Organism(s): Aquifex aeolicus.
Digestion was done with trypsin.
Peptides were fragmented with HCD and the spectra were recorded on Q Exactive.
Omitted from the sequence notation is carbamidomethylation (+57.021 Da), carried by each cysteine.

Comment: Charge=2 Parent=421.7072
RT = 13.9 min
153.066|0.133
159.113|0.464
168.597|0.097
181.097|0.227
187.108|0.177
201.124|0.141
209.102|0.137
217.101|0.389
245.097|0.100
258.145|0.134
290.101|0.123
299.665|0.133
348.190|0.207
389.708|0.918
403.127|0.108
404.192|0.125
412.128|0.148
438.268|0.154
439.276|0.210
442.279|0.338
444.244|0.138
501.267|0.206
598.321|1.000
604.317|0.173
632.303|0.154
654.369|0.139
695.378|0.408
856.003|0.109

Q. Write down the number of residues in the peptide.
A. 8 residues long.

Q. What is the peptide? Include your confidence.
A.
  M(+15.99)PPGPAEK, 0.99

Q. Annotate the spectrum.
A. {"b2-CH4SO": 181.10, "a2": 217.10, "b2": 245.10, "y2-H2O": 258.15, "y6++": 299.67, "y7++": 348.19, "parent-CH4SO++": 389.71, "y4": 444.24, "y5": 501.27, "y6": 598.32, "b7-CH4SO": 632.30, "y7": 695.38}